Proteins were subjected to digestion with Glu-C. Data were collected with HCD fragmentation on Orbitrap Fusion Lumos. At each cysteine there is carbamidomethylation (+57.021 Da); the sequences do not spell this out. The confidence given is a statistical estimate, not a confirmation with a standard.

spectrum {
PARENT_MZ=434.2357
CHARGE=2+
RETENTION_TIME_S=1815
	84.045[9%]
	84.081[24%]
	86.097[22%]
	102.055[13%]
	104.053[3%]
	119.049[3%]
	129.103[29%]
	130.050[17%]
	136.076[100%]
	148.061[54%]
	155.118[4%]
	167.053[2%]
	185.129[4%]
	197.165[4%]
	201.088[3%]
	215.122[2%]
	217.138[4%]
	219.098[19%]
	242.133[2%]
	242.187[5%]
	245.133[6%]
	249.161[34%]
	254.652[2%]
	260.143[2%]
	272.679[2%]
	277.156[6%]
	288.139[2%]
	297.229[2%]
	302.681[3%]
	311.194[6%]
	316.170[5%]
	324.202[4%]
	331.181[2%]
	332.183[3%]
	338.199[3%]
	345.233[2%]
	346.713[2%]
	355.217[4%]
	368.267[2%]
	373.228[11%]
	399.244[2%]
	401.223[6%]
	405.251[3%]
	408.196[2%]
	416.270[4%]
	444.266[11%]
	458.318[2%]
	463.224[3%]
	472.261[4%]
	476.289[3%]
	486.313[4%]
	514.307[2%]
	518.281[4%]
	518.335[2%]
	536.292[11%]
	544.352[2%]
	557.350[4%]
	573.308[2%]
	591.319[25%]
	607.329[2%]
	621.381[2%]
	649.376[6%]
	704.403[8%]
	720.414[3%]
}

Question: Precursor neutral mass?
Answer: 866.457 Da, where the mass equals 2 times (m/z − 1.00728).

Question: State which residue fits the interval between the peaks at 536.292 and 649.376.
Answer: Measured gap 113.084 versus residue mass 113.084: a match to leucine or isoleucine (L/I).

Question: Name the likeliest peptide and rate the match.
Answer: {"YLKMLAE": "near certain, 99%"}

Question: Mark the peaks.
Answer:
  148.061 y1
  219.098 y2
  332.183 y3
  463.224 y4
  591.319 y5
  704.403 y6
  277.156 b2
  405.251 b3
  536.292 b4
  649.376 b5
  720.414 b6
  130.050 y1-H2O
  201.088 y2-H2O
  573.308 y5-H2O
  518.281 b4-H2O
  249.161 a2
  621.381 a5
  185.129 LA internal
  217.138 ML-CO internal
  242.187 LK internal
  245.133 ML internal
  260.143 KM internal
  316.170 MLA internal
  373.228 LKM internal
  444.266 KMLA internal
  486.313 LKML internal
  84.045 imm E-H2O
  84.081 imm K-NH3
  86.097 imm L/I
  102.055 imm E
  104.053 imm M
  136.076 imm Y

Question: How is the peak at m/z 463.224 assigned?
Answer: The peak at m/z 463.224 is y4: the last 4 residues (MLAE), charge 1+.

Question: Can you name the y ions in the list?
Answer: y1, y2, y3, y4, y5 and y6.

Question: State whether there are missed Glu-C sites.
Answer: No missed sites.